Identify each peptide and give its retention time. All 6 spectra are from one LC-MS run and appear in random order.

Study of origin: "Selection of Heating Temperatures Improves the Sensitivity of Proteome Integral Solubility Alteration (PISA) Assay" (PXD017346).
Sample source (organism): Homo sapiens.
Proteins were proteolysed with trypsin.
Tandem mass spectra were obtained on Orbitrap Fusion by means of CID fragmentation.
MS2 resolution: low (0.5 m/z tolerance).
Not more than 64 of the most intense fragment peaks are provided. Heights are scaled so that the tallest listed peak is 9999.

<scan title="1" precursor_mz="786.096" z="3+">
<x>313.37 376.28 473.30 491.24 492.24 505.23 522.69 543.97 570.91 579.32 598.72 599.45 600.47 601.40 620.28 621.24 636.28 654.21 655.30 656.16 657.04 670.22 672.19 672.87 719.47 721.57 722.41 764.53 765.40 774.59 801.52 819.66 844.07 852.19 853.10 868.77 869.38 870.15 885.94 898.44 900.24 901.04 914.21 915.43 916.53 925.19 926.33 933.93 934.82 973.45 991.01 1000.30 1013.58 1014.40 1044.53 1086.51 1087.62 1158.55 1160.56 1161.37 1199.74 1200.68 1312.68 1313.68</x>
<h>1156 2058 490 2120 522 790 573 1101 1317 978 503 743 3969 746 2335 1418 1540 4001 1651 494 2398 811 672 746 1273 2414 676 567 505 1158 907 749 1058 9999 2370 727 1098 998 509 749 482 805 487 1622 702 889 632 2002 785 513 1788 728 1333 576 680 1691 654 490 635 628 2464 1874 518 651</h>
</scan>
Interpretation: [TMT6plex]-LLADTDDLILENFYDK[TMT6plex]
Confidence: 99%
Labelled peaks: {"y1": 376.28, "y2-H2O": 473.30, "y2": 491.24, "y2 isotope": 492.24, "y6++": 522.69, "b8++": 543.97, "y7++": 579.32, "b9++": 600.47, "y3-H2O or y8++": 636.28, "y3": 654.21, "y3 isotope": 655.30, "b10++": 657.04, "b11++": 721.57, "y4": 801.52, "b13++": 852.19, "y5-NH3": 898.44, "y5": 915.43, "y5 isotope": 916.53, "b14++": 933.93, "b7": 973.45, "b15++": 991.01, "y6": 1044.53, "b8": 1086.51, "b8 isotope": 1087.62, "b9": 1199.74, "b9 isotope": 1200.68, "b10": 1312.68}
RT (min): 68.9

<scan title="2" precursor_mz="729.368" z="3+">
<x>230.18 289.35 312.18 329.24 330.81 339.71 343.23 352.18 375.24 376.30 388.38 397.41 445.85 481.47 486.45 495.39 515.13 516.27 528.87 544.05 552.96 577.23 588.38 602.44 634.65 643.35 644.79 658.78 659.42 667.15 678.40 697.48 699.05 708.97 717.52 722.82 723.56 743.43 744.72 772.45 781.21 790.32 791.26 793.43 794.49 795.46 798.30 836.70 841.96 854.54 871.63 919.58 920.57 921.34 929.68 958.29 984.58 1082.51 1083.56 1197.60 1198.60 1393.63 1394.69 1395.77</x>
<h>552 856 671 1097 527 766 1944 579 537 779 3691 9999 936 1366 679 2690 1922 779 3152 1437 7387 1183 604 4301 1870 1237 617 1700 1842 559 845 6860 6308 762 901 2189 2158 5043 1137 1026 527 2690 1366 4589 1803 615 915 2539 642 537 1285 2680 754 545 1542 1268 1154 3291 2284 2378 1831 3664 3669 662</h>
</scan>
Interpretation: [TMT6plex]-IPHTDPVDYEFQWGPR
Confidence: 99%
Labelled peaks: {"b3++": 289.35, "y3-NH3": 312.18, "y3": 329.24, "b4++": 339.71, "b1": 343.23, "b5++": 397.41, "b6++": 445.85, "b7++": 495.39, "y4": 515.13, "y4 isotope": 516.27, "b8-H2O++": 544.05, "b8++": 552.96, "b3 or y14-H2O+++": 577.23, "b9++": 634.65, "y5": 643.35, "b4": 678.40, "y11++": 697.48, "b10++": 699.05, "p-H2O+++": 723.56, "b11++ or y6-H2O": 772.45, "y6": 790.32, "y6 isotope": 791.26, "b5": 793.43, "b5 isotope": 794.49, "b12++": 836.70, "y7": 919.58, "b13++": 929.68, "b14++": 958.29, "y8": 1082.51, "y8 isotope": 1083.56, "y9": 1197.60, "y9 isotope": 1198.60, "y11": 1393.63, "y11 isotope": 1394.69}
RT (min): 31.9

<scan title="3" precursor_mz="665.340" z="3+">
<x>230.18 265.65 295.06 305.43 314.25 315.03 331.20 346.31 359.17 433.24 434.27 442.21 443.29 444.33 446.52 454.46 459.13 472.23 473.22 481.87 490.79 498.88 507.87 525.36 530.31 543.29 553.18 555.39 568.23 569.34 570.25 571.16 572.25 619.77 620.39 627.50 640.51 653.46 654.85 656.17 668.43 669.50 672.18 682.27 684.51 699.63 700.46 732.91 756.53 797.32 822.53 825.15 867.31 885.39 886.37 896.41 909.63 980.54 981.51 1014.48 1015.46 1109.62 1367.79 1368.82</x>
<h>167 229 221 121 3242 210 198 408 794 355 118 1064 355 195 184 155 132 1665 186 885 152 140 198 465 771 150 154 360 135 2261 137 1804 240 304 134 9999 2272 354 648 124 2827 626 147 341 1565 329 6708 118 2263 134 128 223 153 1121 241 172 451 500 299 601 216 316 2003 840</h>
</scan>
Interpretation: [TMT6plex]-ELPVPGSAEEEPPSGGGR
Confidence: 99%
Labelled peaks: {"y6++": 265.65, "y7++": 314.25, "y4": 346.31, "b1": 359.17, "y5": 433.24, "y5 isotope": 434.27, "b2": 472.23, "b2 isotope": 473.22, "y6": 530.31, "b9++": 555.39, "b3": 569.34, "b3 isotope": 570.25, "b10++": 619.77, "y7": 627.50, "a4": 640.51, "y14-H2O++": 654.85, "b4": 668.43, "b4 isotope": 669.50, "b11++": 684.51, "y8": 756.53, "b14++": 825.15, "y9": 885.39, "y9 isotope": 886.37, "b7": 909.63, "b8": 980.54, "b8 isotope": 981.51, "y10": 1014.48, "y10 isotope": 1015.46, "b9": 1109.62, "b11": 1367.79, "b11 isotope": 1368.82}
RT (min): 14.1

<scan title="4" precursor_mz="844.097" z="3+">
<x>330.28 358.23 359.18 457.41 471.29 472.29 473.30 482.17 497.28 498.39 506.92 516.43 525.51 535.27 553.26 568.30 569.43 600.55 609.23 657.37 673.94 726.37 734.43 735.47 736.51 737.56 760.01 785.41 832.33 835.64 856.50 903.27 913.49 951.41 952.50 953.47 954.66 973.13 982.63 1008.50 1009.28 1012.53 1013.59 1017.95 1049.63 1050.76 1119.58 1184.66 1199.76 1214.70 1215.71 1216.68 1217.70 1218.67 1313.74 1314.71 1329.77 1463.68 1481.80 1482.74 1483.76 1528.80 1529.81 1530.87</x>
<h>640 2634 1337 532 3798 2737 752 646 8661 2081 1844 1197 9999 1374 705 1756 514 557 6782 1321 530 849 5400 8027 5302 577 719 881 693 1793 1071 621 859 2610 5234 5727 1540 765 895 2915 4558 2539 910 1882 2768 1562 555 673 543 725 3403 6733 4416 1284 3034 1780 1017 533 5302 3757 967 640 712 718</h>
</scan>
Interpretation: [TMT6plex]-LGGEAGAAGVGDEPAPPEGTAPGPAR
Confidence: 99%
Labelled peaks: {"b3": 457.41, "y5": 497.28, "y5 isotope": 498.39, "b10++": 506.92, "y11++": 525.51, "y6": 568.30, "y6 isotope": 569.43, "y13-H2O++": 600.55, "y13++": 609.23, "b5 or b13++": 657.37, "y14++": 673.94, "y8": 726.37, "y16++": 760.01, "b7": 785.41, "b8": 856.50, "b18++": 903.27, "b9": 913.49, "y10": 952.50, "b21-H2O++": 1008.50, "b10": 1012.53, "b10 isotope": 1013.59, "b21++": 1017.95, "y11": 1049.63, "y11 isotope": 1050.76, "b12": 1184.66, "y13-H2O": 1199.76, "b13": 1313.74, "b13 isotope": 1314.71, "b15": 1481.80, "b15 isotope": 1482.74}
RT (min): 14.5

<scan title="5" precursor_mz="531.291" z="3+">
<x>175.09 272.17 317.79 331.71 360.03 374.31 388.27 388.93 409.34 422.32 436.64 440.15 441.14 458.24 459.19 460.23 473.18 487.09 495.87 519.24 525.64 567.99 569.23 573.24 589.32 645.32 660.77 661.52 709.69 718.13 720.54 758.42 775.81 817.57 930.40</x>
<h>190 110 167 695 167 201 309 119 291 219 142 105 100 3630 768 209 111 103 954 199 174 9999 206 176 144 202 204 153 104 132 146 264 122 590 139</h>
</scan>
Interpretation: [TMT6plex]-RFELPFDWPR
Confidence: 99%
Labelled peaks: {"b3++": 331.71, "b4++": 388.27, "y6++": 409.34, "y3": 458.24, "y3 isotope": 459.19, "b7++": 567.99, "b3-NH3": 645.32, "b8++": 660.77, "b4-NH3": 758.42, "y6": 817.57}
RT (min): 42.7

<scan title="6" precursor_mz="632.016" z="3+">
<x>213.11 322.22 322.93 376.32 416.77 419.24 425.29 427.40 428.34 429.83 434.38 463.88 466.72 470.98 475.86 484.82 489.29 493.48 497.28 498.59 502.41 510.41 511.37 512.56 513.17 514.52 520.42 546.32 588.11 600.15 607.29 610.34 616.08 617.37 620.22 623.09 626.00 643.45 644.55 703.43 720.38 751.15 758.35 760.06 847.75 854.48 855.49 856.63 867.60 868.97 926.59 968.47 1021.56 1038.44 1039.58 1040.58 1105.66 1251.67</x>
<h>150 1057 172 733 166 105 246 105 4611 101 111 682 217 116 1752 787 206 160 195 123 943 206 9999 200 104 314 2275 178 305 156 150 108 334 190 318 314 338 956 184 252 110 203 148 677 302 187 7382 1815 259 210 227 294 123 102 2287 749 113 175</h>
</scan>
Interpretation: [TMT6plex]-ASSTGSFTAPDPGLK[TMT6plex]
Confidence: 99%
Labelled peaks: {"y4++": 322.22, "y1": 376.32, "b7-H2O++": 425.29, "y6++": 428.34, "y7++": 463.88, "b8-H2O++": 475.86, "b8++": 484.82, "y2": 489.29, "b9-H2O++": 511.37, "y8++": 514.52, "b9++": 520.42, "y9++": 588.11, "p-H2O+++": 626.00, "y4": 643.45, "y4 isotope": 644.55, "b14-H2O++": 751.15, "b14++": 760.06, "y6": 855.49, "y6 isotope": 856.63, "b7": 867.60, "y7": 926.59, "b8": 968.47, "b9": 1039.58, "b9 isotope": 1040.58, "b11": 1251.67}
RT (min): 18.0